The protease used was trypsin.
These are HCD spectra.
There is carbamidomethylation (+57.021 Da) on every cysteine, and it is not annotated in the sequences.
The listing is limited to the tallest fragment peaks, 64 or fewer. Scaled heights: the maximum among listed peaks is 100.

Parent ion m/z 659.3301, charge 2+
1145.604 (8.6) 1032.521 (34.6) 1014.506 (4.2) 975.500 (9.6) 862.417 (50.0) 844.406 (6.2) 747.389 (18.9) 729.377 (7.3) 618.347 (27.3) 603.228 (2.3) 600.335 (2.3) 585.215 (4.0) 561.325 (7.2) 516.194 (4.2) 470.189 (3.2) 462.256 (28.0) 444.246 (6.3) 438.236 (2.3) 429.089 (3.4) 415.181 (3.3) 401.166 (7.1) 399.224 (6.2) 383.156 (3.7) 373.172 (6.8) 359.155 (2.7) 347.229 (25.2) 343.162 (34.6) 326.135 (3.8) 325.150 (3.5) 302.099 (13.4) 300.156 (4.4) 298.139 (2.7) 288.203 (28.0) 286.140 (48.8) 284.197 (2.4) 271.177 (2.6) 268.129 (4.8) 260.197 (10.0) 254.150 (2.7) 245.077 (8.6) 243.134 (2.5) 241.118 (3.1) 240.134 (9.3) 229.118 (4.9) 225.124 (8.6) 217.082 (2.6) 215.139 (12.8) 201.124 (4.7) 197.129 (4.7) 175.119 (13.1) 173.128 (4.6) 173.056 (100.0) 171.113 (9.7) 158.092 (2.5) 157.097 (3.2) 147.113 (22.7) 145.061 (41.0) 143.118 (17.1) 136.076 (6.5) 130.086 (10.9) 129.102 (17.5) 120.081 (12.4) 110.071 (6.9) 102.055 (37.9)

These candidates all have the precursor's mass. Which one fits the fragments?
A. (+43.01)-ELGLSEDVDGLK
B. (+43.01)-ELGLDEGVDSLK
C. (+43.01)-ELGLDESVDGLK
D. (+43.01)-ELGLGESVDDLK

Option: B; peptide: (+43.01)-ELGLDEGVDSLK.

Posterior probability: 99%
Peak identities:
102.055  E immonium
129.102  y1-18
130.086  y1-17
143.118  LG-28 internal
145.061  a1
147.113  y1
157.097  GV internal
171.113  LG internal
173.056  b1
173.128  SL-28 internal
201.124  SL internal
217.082  DE-28 internal
229.118  LD internal
245.077  DE internal
260.197  y2
268.129  b2-18
284.197  LGL internal
286.140  b2
302.099  DEG internal
325.150  b3-18
343.162  b3
347.229  y3
359.155  GVDS internal
399.224  LGLD internal
401.166  DEGV internal
415.181  GLDE internal
438.236  b4-18
444.246  y4-18
462.256  y4
561.325  y5
600.335  y6-18
618.347  y6
729.377  y7-18
747.389  y7
844.406  y8-18
862.417  y8
975.500  y9
1014.506  y10-18
1032.521  y10
1145.604  y11